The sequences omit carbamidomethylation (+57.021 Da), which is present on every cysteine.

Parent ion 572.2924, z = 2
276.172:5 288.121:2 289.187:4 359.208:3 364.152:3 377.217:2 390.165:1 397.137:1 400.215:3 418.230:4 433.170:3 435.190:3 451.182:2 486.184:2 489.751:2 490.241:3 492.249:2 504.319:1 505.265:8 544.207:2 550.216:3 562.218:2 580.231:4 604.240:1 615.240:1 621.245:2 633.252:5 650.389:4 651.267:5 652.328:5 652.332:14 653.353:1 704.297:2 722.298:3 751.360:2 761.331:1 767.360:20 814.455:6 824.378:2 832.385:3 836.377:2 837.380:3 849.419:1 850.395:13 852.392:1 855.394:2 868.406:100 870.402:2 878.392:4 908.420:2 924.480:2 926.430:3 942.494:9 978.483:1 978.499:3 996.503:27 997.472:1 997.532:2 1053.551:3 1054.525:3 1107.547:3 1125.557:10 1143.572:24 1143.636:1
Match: FKTDFSEAAK (firm)
PTMs: none; Share of listed intensity explained: 67%; Bonds covered: 9 of 9; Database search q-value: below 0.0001; Residues the ladder does not order: none
Peak labels: 289.187 y3, 418.230 y4, 505.265 y5, 652.328 y6, 767.360 y7, 868.406 y8, 996.503 y9, 276.172 b2, 377.217 b3, 492.249 b4, 855.394 b7, 926.430 b8, 997.472 b9, 400.215 y4-H2O, 850.395 y8-H2O, 978.483 y9-H2O, 489.751 y9-H2O²⁺, 490.241 y9-NH3²⁺, 359.208 b3-H2O, 837.380 b7-H2O, 908.420 b8-H2O, 1143.572 precursor, 288.121 internal-SEA, 364.152 internal-TDF, 435.190 internal-FSEA, 451.182 internal-TDFS

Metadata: Organism(s): Chryseobacterium nematophagum. Recorded for this sample: material: culture supernatant (secreted proteins); time: overnight culture; extract: TCA precipitation. Enzyme used for proteolysis: trypsin. Mass spectrometer: timsTOF HT.